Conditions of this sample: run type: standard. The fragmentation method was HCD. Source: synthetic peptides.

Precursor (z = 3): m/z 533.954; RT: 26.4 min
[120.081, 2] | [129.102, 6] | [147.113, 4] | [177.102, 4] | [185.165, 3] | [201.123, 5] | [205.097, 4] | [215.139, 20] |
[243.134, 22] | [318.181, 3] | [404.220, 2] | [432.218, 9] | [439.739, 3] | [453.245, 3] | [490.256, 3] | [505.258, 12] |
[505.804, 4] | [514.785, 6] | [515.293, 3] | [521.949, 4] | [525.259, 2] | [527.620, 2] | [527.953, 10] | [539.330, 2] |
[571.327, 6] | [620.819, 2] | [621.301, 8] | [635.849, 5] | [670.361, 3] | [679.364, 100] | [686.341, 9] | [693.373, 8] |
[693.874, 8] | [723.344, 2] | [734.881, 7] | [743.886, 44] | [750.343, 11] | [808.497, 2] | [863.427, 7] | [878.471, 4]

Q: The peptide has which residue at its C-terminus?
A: The residue is lysine (K).

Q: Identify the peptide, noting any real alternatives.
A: IESEIHVVRGEGFK
P(correct): 99%

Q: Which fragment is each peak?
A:
679.364,y12++
743.886,y13++
243.134,b2+
215.139,a2+
527.953,parent-H2O+++
693.373,y6+
734.881,y13-H2O++
129.102,y1-H2O+
571.327,y10++
514.785,y9++
635.849,y11++
205.097,int GF
147.113,y1+
177.102,int GF-CO
453.245,y12+++
670.361,y12-H2O++
120.081,immonium F